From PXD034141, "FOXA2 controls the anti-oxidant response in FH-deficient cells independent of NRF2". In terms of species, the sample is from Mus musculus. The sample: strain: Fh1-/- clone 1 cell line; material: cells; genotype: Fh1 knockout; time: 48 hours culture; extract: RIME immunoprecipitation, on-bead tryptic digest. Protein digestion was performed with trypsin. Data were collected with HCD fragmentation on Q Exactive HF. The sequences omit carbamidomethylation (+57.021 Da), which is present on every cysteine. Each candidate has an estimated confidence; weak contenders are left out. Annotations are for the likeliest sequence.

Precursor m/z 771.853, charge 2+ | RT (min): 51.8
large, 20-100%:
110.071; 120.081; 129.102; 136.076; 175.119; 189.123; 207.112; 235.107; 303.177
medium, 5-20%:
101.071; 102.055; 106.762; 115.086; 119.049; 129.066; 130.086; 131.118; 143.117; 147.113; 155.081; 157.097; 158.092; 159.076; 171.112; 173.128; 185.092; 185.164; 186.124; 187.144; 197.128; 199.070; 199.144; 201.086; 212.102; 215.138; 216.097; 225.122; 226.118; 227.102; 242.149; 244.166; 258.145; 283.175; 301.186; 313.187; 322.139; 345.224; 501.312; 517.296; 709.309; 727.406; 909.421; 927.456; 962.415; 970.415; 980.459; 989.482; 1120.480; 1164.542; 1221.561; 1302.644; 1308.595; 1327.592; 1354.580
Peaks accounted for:
- y2 +VA, 189.123
- y8, 709.309
- y10 +SL, 909.421
- y11 +A, 980.459
- y13 +PS, 1164.542
- y14 +G, 1221.561
- y15 +S, 1308.595
- b2 +YA, 235.107
- b3 +S, 322.139
- b15, 1354.580
- y2-H2O, 171.112
- y3-H2O, 242.149
- a2, 207.112
- int. GGP, 212.102
- int. ASG, 216.097
- int. SLG, 258.145
- Imm-Y, 136.076
Sequence: YASGPSASLGGPESAVA + a sodium ion in place of a proton (+21.982 Da) (site open) (confidence 40%)
Measured neutral mass: 1541.691 Da